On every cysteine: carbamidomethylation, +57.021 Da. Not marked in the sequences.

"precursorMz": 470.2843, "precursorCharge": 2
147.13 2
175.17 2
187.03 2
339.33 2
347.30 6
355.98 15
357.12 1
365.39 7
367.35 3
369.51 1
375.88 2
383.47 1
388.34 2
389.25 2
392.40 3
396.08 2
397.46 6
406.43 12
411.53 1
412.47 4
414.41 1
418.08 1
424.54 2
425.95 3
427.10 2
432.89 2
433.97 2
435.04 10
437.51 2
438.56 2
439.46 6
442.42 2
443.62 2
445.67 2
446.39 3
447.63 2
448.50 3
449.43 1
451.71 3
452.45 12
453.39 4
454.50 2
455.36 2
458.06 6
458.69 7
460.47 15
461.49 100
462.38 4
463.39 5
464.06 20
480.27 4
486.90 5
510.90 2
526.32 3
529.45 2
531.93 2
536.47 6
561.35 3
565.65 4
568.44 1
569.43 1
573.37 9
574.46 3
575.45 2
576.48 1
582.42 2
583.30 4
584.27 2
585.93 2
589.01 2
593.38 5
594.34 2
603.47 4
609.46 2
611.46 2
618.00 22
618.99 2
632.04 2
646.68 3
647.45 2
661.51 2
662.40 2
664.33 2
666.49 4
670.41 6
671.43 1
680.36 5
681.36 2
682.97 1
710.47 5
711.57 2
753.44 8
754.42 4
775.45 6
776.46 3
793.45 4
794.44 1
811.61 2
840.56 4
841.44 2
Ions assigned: 147.13: y1, 347.30: y3, 460.47: y4, 573.37: y5, 710.47: y6, 355.98: y6++, 406.43: y7++, 435.04: y8++, 480.27: b5, 593.38: b6, 680.36: b7, 793.45: b8, 442.42: y4-H2O, 662.40: b7-H2O, 775.45: b8-H2O, 461.49: prec-H2O++, 574.46: y5 13C, 594.34: b6 13C, 681.36: b7 13C, 711.57: y6 13C, 776.46: b8-H2O 13C, 794.44: b8 13C
Likeliest peptide: AGTHILSIK 99%
PTMs: none; Formula: C42H74N12O12; Matched intensity: 45%; Bond coverage: 8 of 8; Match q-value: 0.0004; Order not shown by the fragments: none

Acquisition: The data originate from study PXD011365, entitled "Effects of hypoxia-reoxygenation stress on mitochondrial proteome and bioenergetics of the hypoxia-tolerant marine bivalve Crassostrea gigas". The sample analysed here came from Magallana gigas. Sample conditions: material: gill mitochondria; extract: phosphoprotein-enriched mitochondrial proteins. Enzymatic digestion was performed using trypsin. Expect fragment mass errors of up to 0.5 m/z.